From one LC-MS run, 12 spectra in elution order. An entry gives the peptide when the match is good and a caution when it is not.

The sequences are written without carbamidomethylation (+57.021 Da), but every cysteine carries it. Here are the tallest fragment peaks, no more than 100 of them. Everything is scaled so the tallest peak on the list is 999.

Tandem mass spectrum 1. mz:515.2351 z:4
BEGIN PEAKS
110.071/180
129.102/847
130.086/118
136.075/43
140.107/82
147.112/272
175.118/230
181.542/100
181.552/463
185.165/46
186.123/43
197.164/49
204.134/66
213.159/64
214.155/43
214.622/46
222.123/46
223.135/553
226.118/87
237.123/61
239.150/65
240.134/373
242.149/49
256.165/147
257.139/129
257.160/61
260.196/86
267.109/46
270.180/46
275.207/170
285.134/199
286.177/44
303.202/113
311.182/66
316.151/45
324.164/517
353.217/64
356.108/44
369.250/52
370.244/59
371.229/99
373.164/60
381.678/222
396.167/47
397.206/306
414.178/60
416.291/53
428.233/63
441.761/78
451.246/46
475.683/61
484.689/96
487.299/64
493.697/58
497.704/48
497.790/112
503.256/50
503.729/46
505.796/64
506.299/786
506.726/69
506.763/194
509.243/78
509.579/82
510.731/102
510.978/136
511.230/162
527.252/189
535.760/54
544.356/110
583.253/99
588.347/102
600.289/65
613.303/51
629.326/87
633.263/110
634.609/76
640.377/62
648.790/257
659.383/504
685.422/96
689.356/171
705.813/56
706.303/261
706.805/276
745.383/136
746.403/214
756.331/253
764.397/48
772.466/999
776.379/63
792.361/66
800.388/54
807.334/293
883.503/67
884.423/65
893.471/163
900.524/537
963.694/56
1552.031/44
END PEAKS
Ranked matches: {"GPRPGRGDMEQN(deam)DSDNRR": "85%"}
Modified residues: deamidation on N12 | Cleavages seen: 7 of 17 | Source protein: Ras GTPase-activating protein-binding protein 2 (G3BP2, Q9UN86) | Residues: 306-323 | Order not shown by the fragments: G1-R3, P4-D8, M9-E10, Q11-N12, S14-D15, N16-R17
Ions assigned:
y3++: 223.135
y5++: 324.164
b8++: 397.206
b15++: 807.334
b13++ isotope: 706.805
b13++: 706.303
b12++: 648.790
y1: 175.118
y6++: 381.678
b10++: 527.252
prec-NH3++++ isotope: 511.230
prec-NH3++++: 510.978
y10++: 633.263
prec-H2O++++: 510.731
y15+++: 583.253
b3: 311.182
y3-NH3: 428.233
b8-NH3: 776.379
y6-NH3++: 373.164
y3-NH3++: 214.622

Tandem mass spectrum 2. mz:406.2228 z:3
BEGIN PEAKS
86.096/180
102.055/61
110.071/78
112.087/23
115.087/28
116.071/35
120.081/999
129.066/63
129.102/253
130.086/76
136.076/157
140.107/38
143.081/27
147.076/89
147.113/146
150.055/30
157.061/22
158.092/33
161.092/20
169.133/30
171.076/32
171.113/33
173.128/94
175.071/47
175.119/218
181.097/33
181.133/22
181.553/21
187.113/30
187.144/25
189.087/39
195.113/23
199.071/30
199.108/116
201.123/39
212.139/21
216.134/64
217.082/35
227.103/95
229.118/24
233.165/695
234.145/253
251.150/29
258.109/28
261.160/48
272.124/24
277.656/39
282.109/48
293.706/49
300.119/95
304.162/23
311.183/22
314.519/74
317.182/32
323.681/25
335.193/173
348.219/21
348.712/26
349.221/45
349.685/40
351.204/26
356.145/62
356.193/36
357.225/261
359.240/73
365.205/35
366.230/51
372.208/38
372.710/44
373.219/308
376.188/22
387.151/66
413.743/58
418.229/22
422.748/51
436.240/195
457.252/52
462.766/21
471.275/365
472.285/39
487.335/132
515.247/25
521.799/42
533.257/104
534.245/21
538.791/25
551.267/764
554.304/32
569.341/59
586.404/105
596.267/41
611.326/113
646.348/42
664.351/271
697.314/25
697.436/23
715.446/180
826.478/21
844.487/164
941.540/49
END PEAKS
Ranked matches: {"SSTPEEVKK(prop)R": "85%"}
Modified residues: propionylation on K9 | Cleavages seen: 8 of 9 | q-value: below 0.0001 | Source protein: Cofilin-1 (CFL1, P23528) | Residues: 23-32 | Order not shown by the fragments: none
Ions assigned:
y7++: 471.275
y1: 175.119
y5: 715.446
y6: 844.487
y3: 487.335
y4: 586.404
a2: 147.076
y7+++: 314.519
y2: 359.240
Imm-E: 102.055
y6-H2O++: 413.743
y6++: 422.748
y4++: 293.706
y7: 941.540
b2: 175.071
y5-H2O++: 349.221
y8++: 521.799
y1-NH3: 158.092
b3-H2O: 258.109
y5-H2O: 697.436
Imm-R-NH3: 112.087
b2-H2O: 157.061
y6-H2O: 826.478
y7-NH3++: 462.766

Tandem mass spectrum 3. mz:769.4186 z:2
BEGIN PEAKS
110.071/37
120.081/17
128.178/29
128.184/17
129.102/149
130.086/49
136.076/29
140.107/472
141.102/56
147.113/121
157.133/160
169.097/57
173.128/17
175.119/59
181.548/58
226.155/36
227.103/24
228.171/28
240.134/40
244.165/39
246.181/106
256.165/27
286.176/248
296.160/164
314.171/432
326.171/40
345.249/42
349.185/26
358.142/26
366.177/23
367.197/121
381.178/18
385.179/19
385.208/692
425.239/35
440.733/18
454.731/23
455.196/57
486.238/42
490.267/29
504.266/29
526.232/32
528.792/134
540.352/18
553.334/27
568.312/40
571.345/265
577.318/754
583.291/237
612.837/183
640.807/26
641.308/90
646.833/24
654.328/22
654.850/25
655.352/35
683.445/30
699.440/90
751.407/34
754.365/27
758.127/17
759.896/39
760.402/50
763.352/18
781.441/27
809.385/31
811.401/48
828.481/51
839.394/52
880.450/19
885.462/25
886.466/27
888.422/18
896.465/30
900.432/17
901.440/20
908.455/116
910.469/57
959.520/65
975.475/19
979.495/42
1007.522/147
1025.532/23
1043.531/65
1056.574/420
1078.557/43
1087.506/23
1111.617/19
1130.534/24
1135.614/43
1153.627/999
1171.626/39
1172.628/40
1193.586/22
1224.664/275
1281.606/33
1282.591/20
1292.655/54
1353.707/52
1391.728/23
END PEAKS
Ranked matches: {"K(prop)EAPPMEKPEVVK": "90%"}
Modified residues: propionylation on K1 | Cleavages seen: 11 of 12 | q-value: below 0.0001 | Source protein: Small ribosomal subunit protein uS19 (RPS15, P62841) | Residues: 65-77 | Order not shown by the fragments: P9-E10
Ions assigned:
y10: 1153.627
y10++: 577.318
b3: 385.208
b2: 314.171
y9: 1056.574
y11: 1224.664
y5: 571.345
a2: 286.176
internal PPMEK: 583.291
y11++: 612.837
b2-H2O: 296.160
a1: 157.133
y1-H2O: 129.102
y9++: 528.792
b3-H2O: 367.197
y1: 147.113
y2: 246.181
y6: 699.440
y8: 959.520
internal PPME: 455.196
internal AP: 169.097
internal AP-CO: 141.102
b11: 1292.655
b7: 839.394
y12: 1353.707
y7: 828.481
y1-NH3: 130.086
a7: 811.401
y10-H2O: 1135.614
y3: 345.249
internal PMEK: 486.238
y10-H2O++: 568.312
internal PEV: 326.171
internal KP: 226.155
internal PEVV: 425.239
y2-H2O: 228.171
y5-H2O: 553.334
internal PME: 358.142
internal PE: 227.103
b11++: 646.833
b12: 1391.728
b10: 1193.586

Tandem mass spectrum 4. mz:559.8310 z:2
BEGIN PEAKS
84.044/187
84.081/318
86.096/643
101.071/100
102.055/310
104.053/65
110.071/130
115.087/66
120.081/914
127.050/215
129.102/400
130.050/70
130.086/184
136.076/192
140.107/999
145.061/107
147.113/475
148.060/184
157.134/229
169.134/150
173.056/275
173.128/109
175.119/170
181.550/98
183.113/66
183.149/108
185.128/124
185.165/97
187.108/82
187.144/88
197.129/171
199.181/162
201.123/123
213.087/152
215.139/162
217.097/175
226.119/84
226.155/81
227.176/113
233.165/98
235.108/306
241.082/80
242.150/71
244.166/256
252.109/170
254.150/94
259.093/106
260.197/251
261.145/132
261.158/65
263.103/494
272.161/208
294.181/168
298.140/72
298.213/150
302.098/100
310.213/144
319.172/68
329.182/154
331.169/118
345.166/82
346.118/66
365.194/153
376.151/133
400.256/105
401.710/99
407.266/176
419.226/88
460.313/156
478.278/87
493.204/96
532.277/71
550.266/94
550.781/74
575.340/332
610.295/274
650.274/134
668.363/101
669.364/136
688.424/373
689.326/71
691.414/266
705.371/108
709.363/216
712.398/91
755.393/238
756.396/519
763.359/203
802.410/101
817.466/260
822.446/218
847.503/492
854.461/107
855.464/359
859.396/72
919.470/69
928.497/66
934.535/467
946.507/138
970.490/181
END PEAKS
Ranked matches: {"K(prop)SGVGNIFIK": "75%", "(prop)-KSGVGNIFIK": "10%"}
The site of the modification is ambiguous.
Ions assigned (best match):
Imm-F: 120.081
Imm-L/I: 86.096
y8: 847.503
y1: 147.113
y9: 934.535
y1-H2O: 129.102
Imm-K-NH3: 84.081
y6: 691.414
a2: 244.166
y2: 260.197
a1: 157.134
b2: 272.161
y1-NH3: 130.086
y3: 407.266
b3: 329.182
b2-H2O: 254.150
b7: 712.398

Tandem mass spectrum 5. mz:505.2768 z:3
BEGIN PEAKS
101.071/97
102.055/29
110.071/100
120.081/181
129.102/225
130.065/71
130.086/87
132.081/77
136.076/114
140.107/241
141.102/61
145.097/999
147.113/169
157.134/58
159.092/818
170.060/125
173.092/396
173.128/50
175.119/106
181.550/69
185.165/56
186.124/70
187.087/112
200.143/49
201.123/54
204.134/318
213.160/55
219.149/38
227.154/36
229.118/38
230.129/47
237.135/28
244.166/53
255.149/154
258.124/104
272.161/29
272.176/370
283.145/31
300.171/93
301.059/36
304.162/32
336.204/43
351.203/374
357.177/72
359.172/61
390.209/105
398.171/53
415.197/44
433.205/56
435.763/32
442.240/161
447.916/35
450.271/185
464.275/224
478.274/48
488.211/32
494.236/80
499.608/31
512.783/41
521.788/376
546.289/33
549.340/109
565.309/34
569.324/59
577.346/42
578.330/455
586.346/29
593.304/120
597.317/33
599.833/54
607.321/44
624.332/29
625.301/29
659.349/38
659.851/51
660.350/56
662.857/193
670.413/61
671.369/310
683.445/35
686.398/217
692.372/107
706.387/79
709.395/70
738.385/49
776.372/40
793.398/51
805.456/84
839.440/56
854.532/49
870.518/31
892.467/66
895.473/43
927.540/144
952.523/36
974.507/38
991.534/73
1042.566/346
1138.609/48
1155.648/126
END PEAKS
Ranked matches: {"TAWLDGK(prop)HVVFGK": "90%"}
Modified residues: propionylation on K7 | Cleavages seen: 11 of 12 | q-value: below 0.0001 | Source protein: Peptidyl-prolyl cis-trans isomerase B (PPIB, P23284) | Residues: 159-171 | Order not shown by the fragments: T1-A2
Ions assigned:
a2: 145.097
Imm-W: 159.092
y10++: 578.330
b2: 173.092
y9++: 521.788
y3: 351.203
internal WL-CO: 272.176
y9: 1042.566
y2: 204.134
y11++: 671.369
y1-H2O: 129.102
y8++: 464.275
y6: 686.398
y11-NH3++: 662.857
y4: 450.271
Imm-F: 120.081
y1: 147.113
y8: 927.540
y10: 1155.648
y5: 549.340
internal AW: 258.124
Imm-H: 110.071
internal WL: 300.171
y1-NH3: 130.086
internal DGK(prop)H: 494.236
internal DGK(prop): 357.177
y2-H2O: 186.124
b3: 359.172
y10-H2O++: 569.324
internal LD-CO: 201.123
internal GK(prop)HV: 478.274
internal AW-CO: 230.129
internal WLD: 415.197
internal HVV: 336.204
y9-H2O++: 512.783
internal LD: 229.118
y11+++: 447.916
y7++: 435.763
y7: 870.518
internal HV: 237.135

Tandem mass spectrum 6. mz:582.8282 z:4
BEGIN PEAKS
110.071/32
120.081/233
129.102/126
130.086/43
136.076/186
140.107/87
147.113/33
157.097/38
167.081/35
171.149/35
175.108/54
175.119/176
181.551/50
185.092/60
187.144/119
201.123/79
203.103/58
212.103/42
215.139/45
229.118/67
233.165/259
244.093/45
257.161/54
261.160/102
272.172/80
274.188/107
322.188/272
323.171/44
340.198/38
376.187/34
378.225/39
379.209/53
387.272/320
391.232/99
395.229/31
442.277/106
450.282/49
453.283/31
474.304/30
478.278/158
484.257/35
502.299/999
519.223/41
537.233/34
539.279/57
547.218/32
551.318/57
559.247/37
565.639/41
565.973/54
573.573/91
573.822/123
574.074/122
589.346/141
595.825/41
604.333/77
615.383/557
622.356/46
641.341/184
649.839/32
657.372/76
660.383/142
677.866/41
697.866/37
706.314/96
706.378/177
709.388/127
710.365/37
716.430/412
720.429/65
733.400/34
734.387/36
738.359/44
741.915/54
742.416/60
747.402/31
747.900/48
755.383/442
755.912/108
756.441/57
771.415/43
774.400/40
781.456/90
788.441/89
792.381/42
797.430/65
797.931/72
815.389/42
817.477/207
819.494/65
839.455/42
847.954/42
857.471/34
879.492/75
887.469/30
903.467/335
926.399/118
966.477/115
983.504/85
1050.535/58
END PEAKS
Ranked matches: {"K(prop)HGVYNPNKIFGVTTLDIVR picked at isotope +1": "70%"}
Ions assigned:
y4: 502.299
y5: 615.383
b6: 755.383
y6: 716.430
y3: 387.272
b2: 322.188
internal IF-CO: 233.165
Imm-F: 120.081
y7: 817.477
Imm-Y: 136.076
b5: 641.341
b12++: 706.378
y1: 175.119
b4: 478.278
internal GV-CO: 129.102
internal TL-CO: 187.144
b8: 966.477
b13++: 755.912
y2: 274.188
internal IF: 261.160
internal VT: 201.123
b10++: 604.333
internal PNKIFG: 657.372
b14-H2O++ isotope: 797.931
internal LD: 229.118
b14-H2O++: 797.430
internal TT-H2O: 185.092
internal TT: 203.103
b9-NH3++: 539.279
y2-NH3: 257.161
internal TT-CO: 175.108
b3: 379.209
a4: 450.282
b13-NH3++ isotope: 747.900
internal TL: 215.139
b6-NH3: 738.359
b15-H2O++: 847.954
internal NP: 212.103
b11++: 677.866
b10-NH3++: 595.825
internal GV: 157.097
internal PNK: 340.198
b12-NH3++: 697.866
Imm-H: 110.071
b13-NH3++: 747.402
internal PNKI: 453.283

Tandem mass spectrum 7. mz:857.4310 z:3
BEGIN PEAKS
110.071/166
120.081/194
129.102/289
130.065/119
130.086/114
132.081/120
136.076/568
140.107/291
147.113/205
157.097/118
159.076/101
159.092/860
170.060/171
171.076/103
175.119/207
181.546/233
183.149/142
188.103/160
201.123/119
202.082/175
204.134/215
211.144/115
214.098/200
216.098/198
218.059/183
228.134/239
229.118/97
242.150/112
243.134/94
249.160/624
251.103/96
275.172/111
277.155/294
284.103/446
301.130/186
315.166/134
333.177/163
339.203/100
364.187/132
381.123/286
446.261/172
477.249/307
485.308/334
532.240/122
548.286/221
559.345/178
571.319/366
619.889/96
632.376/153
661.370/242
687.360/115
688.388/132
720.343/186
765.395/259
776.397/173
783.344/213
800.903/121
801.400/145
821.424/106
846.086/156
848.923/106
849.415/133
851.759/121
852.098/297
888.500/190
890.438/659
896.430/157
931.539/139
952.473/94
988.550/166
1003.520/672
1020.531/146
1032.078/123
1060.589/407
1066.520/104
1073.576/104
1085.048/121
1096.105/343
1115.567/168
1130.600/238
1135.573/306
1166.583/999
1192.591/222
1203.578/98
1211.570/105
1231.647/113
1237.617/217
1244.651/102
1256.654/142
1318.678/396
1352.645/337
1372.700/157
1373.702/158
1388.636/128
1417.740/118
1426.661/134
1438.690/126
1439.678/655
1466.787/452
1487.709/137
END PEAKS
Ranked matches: {"WNTEDK(prop)VSHVSTGGGASLELLEGK": "90%"}
Modified residues: propionylation on K6 | Cleavages seen: 17 of 23 | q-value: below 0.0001 | Order not shown by the fragments: D5-V7, S8-H9, G14-A16, S17-L18
Ions assigned:
Imm-W: 159.092
b2-NH3: 284.103
y14: 1318.678
y22++: 1135.573
prec-NH3+++ isotope: 852.098
y1-H2O: 129.102
y12: 1130.600
y23++: 1192.591
y2: 204.134
y1: 147.113
internal TGG: 216.098
y8: 888.500
b2: 301.130
y5: 559.345
y4: 446.261
Imm-H: 110.071
y3: 333.177
y20++: 1020.531
y3-H2O: 315.166
y6: 688.388
y21++: 1085.048
prec-NH3+++: 851.759
y15: 1417.740
y1-NH3: 130.086
y13: 1231.647
y17++: 821.424
y11: 1073.576
b23-H2O++: 1203.578

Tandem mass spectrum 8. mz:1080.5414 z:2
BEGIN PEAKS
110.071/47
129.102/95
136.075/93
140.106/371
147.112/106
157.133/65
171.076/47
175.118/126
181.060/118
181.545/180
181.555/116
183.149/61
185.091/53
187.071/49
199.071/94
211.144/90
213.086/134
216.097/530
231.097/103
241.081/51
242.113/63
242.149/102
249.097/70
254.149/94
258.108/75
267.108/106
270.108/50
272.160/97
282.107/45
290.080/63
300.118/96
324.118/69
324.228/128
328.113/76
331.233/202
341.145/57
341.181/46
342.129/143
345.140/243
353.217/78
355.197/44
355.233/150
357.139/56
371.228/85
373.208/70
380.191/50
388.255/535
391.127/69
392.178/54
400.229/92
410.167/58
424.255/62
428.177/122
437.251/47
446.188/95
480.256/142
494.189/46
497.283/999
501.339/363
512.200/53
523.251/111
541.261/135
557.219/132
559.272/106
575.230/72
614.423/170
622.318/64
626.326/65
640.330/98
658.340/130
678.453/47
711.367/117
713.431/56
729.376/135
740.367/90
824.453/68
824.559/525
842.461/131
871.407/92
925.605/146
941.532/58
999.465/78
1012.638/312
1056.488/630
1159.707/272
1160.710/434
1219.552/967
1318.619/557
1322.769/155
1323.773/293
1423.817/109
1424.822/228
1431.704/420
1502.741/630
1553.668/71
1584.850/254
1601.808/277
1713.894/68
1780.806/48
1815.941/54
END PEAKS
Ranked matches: {"DATSK(prop)VALVYGQMNEPPGAR": "90%"}
Modified residues: propionylation on K5 | Cleavages seen: 14 of 19 | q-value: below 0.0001 | Source protein: ATP synthase F(1) complex subunit beta, mitochondrial (ATP5F1B, P06576) | Residues: 260-279 | Order not shown by the fragments: D1-A2, T3-K5, P17-A19
Ions assigned:
y5: 497.283
y11: 1219.552
y10: 1056.488
y14: 1502.741
y12: 1318.619
y13: 1431.704
y15: 1601.808
internal K(prop)VA: 355.233
y5-NH3: 480.256
b5-H2O: 541.261
b7: 729.376
b8: 842.461
b6: 658.340
y1: 175.118
b7-H2O: 711.367
b5: 559.272
b6-H2O: 640.330
Imm-Y: 136.075
y4: 400.229
y8: 871.407
y7: 740.367
internal SK(prop)V: 371.228
internal SK(prop)V-H2O: 353.217
y9: 999.465
internal TSK(prop): 373.208
b8-H2O: 824.453
y6: 626.326
b9: 941.532
internal NEP: 341.145
b4-H2O: 357.139
b3-H2O: 270.108
b2: 187.071
internal TSK(prop)-H2O: 355.197

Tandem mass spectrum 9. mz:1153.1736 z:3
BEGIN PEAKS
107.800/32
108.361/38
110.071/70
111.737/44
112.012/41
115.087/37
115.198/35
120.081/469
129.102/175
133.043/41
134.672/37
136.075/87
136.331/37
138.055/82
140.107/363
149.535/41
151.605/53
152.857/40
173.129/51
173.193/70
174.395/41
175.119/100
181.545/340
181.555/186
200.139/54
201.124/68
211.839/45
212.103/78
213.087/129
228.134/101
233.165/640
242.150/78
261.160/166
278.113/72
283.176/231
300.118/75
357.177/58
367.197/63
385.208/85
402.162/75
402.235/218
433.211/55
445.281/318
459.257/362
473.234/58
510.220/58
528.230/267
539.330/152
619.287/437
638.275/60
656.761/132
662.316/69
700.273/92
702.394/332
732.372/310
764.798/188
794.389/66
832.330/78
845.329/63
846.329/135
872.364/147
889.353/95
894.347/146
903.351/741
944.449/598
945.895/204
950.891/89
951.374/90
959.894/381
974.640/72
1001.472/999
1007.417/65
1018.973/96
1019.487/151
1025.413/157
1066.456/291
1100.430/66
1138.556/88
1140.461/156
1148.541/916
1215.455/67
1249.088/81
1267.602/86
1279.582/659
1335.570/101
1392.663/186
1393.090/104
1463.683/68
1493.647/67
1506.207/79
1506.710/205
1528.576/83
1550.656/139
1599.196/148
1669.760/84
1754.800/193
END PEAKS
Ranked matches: {"LFPN(deam)SLDQTDMHGDSEYNIMFGPDICGPGTK": "98%"}
Modified residues: deamidation on N4 | Cleavages seen: 15 of 30 | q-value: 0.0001 | Source protein: Calreticulin (CALR, P27797) | Residues: 112-142 | Order not shown by the fragments: L1-F2, N4-L6, Q8-E16, P23-D24, P28-K31
Ions assigned:
y10: 1001.472
y11: 1148.541
y12: 1279.582
a2: 233.165
y9: 944.449
Imm-F: 120.081
y6: 619.287
y5: 459.257
y7: 732.372
y29+++: 1066.456
internal PN(deam)SLD: 528.230
y4: 402.235
y14: 1506.710
y13: 1392.663
y1-H2O: 129.102
b2: 261.160
y28++: 1550.656
internal PN(deam): 213.087
y25++: 1393.090
internal NI: 228.134
y24++: 1335.570
Imm-Y: 136.075
y4-NH3: 385.208
y15: 1669.760
internal GPG: 212.103
internal PN(deam)S: 300.118
internal YN: 278.113
Imm-H: 110.071
internal SL: 201.124
internal LDQ: 357.177
internal NI-CO: 200.139
internal SL-CO: 173.129
Imm-C(cam): 133.043

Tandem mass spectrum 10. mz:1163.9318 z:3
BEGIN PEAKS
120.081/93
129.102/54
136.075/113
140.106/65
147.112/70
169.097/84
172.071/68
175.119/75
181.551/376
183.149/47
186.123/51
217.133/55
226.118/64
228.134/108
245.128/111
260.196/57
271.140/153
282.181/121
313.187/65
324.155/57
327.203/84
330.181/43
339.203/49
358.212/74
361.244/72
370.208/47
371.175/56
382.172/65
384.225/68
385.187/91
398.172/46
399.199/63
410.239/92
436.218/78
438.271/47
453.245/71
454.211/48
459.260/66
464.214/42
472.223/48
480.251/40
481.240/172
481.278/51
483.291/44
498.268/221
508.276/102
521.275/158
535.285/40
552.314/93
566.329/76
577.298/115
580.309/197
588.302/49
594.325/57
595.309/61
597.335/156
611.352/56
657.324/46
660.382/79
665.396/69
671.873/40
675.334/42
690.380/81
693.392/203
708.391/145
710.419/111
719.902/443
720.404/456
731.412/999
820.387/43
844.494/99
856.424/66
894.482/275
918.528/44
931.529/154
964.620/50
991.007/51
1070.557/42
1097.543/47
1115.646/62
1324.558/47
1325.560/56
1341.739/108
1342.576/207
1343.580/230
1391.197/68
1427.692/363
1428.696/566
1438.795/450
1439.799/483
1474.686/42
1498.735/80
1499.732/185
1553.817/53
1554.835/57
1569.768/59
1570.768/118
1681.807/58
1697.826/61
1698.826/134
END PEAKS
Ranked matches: {"GNVQVVIPFLTESYSSSQDPPEK(prop)SIPICTLK": "90%"}
Modified residues: propionylation on K23 | Cleavages seen: 17 of 30 | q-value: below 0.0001 | Source protein: Ubiquitin-like modifier-activating enzyme 1 (UBA1, P22314) | Residues: 605-635 | Order not shown by the fragments: G1-N2, P8-Q18, P21-E22, P26-I27
Ions assigned:
y6: 731.412
y12 isotope: 1439.799
y12++ isotope: 720.404
y12: 1438.795
y12++: 719.902
b5: 498.268
b7-NH3: 693.392
b6-NH3: 580.309
b5-NH3: 481.240
y4: 521.275
b6: 597.335
y8: 931.529
b3: 271.140
internal PPEK(prop)SI: 708.391
Imm-Y: 136.075
internal PF: 245.128
b7: 710.419
internal VQ: 228.134
y11: 1341.739
internal PPEK(prop): 508.276
y7: 844.494
Imm-F: 120.081
internal VQV: 327.203
internal IPF: 358.212
y3: 361.244
y1: 147.112
b2: 172.071
internal PFLT: 459.260
b4-NH3: 382.172
b4: 399.199
y9: 1115.646
internal PPEK(prop)S: 595.309
y2: 260.196
internal PPE: 324.155
internal PIC: 371.175
internal PF-CO: 217.133
y1-H2O: 129.102
y13: 1553.817
internal PFLTE: 588.302
internal PICT: 472.223
internal PFLTES: 675.334
b5-H2O: 480.251

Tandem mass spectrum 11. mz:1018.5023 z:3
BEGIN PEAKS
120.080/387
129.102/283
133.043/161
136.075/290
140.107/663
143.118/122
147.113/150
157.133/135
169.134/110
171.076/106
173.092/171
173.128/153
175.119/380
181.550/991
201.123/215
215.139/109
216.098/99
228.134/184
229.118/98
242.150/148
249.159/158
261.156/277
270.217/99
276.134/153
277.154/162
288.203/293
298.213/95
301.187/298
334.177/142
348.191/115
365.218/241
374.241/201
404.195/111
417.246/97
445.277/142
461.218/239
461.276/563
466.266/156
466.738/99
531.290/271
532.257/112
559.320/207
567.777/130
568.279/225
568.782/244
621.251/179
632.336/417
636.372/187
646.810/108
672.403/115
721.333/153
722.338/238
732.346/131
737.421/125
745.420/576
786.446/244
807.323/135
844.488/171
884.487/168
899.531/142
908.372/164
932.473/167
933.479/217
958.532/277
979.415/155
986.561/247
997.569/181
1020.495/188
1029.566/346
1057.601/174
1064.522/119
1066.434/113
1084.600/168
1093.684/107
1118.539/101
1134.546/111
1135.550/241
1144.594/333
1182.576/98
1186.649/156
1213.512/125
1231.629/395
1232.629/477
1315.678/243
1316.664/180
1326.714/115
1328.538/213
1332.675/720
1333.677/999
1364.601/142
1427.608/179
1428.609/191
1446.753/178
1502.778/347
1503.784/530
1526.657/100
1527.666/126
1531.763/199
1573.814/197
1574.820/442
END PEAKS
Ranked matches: {"IYK(prop)LNEDMACSVAGITSDANVLTNELR": "90%"}
Modified residues: propionylation on K3 | Cleavages seen: 19 of 26 | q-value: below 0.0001 | Source protein: Proteasome subunit alpha type-4 (PSMA4, P25789) | Residues: 65-91 | Order not shown by the fragments: I1-Y2, L4-D7, C10-V12, G14-I15
Ions assigned:
y12 isotope: 1333.677
y12: 1332.675
y6: 745.420
b3: 461.276
y14 isotope: 1503.784
y11 isotope: 1232.629
y5: 632.336
y11: 1231.629
y1: 175.119
y14: 1502.778
y9: 1029.566
y10: 1144.594
y2: 288.203
Imm-Y: 136.075
y8: 958.532
y4: 531.290
y15: 1573.814
internal VAG: 228.134
y7: 844.488
b7: 932.473
b2: 277.154
Imm-C(cam): 133.043
a2: 249.159
internal AGI: 242.150
b9++: 567.777
b8++: 532.257
b9: 1134.546
b7++: 466.738
y3: 417.246

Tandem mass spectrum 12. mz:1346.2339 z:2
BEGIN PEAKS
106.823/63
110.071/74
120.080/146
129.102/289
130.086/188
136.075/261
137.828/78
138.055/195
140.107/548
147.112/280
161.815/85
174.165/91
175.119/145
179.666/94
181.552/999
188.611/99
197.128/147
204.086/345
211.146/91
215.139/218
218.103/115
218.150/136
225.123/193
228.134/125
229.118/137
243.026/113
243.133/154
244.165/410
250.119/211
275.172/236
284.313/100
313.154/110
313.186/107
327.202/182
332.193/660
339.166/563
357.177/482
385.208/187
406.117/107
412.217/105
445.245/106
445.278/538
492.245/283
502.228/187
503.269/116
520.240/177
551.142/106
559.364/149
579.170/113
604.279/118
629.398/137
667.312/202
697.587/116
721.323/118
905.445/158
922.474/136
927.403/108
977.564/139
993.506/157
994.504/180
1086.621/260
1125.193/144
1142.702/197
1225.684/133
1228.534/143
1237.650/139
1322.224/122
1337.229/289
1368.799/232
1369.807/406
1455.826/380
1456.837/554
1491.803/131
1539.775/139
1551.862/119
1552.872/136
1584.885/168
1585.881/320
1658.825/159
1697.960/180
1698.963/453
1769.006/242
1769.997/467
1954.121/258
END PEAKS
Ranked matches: {"ELNYFAK(prop)ALESPERPFLAILGGAK picked at isotope +1": "90%"}
Modified residues: propionylation on K7 | Cleavages seen: 16 of 23 | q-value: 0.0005 | Source protein: Phosphoglycerate kinase 1 (PGK1, P00558) | Residues: 193-216 | Order not shown by the fragments: E1-L2, A6-K7, P12-E13, R14-L17, A18-I19
Ions assigned:
y4: 332.193
b3-H2O: 339.166
y14 isotope: 1456.837
y5: 445.278
b3: 357.177
y17 isotope: 1769.997
y16 isotope: 1698.963
y13 isotope: 1369.807
y14: 1455.826
y15 isotope: 1585.881
prec-NH3++: 1337.229
y1-H2O: 129.102
a4: 492.245
y1: 147.112
Imm-Y: 136.075
y17: 1769.006
y3: 275.172
y13: 1368.799
a2: 215.139
b5: 667.312
y11: 1142.702
b2-H2O: 225.123
y1-NH3: 130.086
b4-H2O: 502.228
internal AK(prop)A: 327.202
b8 isotope: 994.504
y16: 1697.960
b4: 520.240
y15: 1584.885
b7-NH3: 905.445
b8: 993.506
b2: 243.133
Imm-F: 120.080
y7: 629.398
b7: 922.474
y2: 218.150
internal LGG: 228.134
b6-NH3: 721.323

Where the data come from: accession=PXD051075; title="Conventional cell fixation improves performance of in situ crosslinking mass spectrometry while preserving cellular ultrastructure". Species in the dataset: Escherichia coli and Homo sapiens. Sample details: strain: A549; material: cells; treatment: no fixation; dose: 1 mM labeling reagent; time: 30 min labeling; medium: Ham's F-12K with 10% FBS. Proteins were proteolysed with trypsin. Acquisition: HCD on Orbitrap Eclipse.